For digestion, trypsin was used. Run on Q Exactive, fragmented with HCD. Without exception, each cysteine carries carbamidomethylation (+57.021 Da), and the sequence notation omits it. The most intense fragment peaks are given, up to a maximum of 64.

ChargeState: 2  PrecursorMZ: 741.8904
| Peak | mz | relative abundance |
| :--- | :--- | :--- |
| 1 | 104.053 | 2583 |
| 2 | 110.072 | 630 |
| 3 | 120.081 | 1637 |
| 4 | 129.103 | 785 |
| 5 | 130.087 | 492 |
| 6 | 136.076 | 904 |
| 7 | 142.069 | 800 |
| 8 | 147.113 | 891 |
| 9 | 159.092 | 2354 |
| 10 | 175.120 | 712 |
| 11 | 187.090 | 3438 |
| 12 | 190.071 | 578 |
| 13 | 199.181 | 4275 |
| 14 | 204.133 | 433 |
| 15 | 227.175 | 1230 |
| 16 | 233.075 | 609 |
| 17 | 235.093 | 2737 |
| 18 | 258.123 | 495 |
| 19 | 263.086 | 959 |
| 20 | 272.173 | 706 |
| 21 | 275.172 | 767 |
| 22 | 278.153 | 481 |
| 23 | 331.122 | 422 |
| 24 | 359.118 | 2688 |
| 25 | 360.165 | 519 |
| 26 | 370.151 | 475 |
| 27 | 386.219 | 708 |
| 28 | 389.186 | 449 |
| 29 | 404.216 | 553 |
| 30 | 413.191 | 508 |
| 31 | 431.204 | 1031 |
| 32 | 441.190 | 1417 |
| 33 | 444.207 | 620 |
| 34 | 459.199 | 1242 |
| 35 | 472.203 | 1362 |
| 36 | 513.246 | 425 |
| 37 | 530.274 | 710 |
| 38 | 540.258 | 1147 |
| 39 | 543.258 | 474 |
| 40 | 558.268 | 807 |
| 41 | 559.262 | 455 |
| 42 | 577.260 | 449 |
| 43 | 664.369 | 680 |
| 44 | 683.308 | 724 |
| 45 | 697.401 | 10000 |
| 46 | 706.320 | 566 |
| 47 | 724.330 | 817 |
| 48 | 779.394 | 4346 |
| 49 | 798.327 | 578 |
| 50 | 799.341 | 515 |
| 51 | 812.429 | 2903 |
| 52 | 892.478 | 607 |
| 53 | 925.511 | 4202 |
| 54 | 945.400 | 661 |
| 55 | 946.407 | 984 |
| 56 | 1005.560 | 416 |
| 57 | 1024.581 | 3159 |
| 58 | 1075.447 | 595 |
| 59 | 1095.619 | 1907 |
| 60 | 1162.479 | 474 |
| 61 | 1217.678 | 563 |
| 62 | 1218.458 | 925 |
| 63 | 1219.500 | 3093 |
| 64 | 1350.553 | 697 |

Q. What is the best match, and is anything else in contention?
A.
- GGSWAVIDPTINPR: very high, 99%

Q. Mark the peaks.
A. 175.120: y1; 272.173: y2; 386.219: y3; 697.401: y6; 812.429: y7; 925.511: y8; 1024.581: y9; 1095.619: y10; 459.199: b5; 558.268: b6; 370.151: b4-H2O; 441.190: b5-H2O; 540.258: b6-H2O; 431.204: a5; 530.274: a6; 159.092: immonium W